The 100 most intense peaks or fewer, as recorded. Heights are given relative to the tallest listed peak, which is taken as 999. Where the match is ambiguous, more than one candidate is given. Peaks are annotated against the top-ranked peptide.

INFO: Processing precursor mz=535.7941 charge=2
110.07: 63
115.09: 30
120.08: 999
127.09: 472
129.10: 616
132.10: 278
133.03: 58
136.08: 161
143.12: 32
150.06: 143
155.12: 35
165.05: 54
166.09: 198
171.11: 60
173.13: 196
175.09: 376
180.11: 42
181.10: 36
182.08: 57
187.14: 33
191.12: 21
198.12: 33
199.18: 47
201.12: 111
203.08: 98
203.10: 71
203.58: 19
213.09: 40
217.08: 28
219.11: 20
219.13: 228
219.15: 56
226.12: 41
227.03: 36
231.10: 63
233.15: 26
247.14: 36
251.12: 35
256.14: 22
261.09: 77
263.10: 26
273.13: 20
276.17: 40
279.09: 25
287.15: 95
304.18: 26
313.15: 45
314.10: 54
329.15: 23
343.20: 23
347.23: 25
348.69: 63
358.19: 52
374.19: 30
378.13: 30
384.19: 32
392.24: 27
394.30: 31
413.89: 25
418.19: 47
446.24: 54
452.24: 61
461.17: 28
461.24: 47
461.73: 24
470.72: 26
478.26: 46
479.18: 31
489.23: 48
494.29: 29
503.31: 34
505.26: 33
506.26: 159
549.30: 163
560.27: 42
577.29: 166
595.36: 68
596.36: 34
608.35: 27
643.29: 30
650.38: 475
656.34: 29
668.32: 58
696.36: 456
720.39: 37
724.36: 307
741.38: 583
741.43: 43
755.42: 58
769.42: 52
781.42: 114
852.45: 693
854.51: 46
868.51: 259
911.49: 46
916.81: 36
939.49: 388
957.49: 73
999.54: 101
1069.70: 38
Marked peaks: 132.10 y1 +L | 219.13 y2 +S | 347.23 y3 +K | 868.51 y7 | 999.54 y8 +M | 203.08 b2 +AM | 506.26 b4 +FR | 577.29 b5 +A | 724.36 b6 +F | 852.45 b7 +K | 939.49 b8 +S | 201.12 y2-18 | 489.23 b4-17 | 560.27 b5-17 | 461.24 b8-18(2+) | 461.73 b8-17(2+) | 175.09 a2 | 478.26 a4 | 549.30 a5 | 696.36 a6 | 911.49 a8 | 191.12 int. AF-28 | 219.11 int. AF | 276.17 int. FK | 304.18 int. FR | 503.31 int. RAFK | 120.08 imm(F)
Candidate: AMFRAFKSL (high)
Calculated monoisotopic mass: 1069.5743 Da
Mass error: -0.6 ppm
Observed mass: 1069.574 Da
Order not fixed by the main ion series: F3-R4

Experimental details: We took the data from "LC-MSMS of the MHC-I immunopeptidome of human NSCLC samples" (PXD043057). Organism of origin: Homo sapiens. Experimental condition: material: lung tumor tissue; clinical group: non-small cell lung carcinoma; extract: MHC class I immunoprecipitation (W6/32), eluted peptides. Digestion protocol: none (no protease). Measurements were performed with orbitrap as the instrument.